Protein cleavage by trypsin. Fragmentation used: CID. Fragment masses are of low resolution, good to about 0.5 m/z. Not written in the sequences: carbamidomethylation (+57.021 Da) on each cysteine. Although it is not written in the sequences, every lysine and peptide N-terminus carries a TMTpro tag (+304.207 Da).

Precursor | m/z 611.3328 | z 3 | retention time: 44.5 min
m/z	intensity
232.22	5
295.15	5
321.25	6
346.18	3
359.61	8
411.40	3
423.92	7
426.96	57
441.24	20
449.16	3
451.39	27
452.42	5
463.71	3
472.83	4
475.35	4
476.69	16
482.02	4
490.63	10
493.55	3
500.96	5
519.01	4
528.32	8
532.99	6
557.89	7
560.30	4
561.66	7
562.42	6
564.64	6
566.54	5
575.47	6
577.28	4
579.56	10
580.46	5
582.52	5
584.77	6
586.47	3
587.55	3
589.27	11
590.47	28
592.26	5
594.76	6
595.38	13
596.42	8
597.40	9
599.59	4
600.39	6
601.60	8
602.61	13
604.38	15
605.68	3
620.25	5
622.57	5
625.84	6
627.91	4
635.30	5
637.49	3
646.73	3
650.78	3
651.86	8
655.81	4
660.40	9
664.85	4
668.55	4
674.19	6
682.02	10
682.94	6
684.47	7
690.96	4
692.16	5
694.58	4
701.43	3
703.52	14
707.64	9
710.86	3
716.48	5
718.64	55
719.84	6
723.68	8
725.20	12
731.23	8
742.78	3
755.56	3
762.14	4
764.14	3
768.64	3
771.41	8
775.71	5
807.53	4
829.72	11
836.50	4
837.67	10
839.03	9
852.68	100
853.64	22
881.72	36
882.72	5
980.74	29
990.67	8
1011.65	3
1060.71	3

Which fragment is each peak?
411.40 y(3); 684.47 y(5); 755.56 y(6); 852.68 y(7); 426.96 y(7)(2+); 476.69 y(8)(2+); 490.63 b(2); 718.64 b(4); 881.72 b(5); 980.74 b(6); 829.72 b(12)(2+); 853.64 y(7) iso1; 882.72 b(5) iso1

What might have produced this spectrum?
QGVEYVPACLVHR [0.99]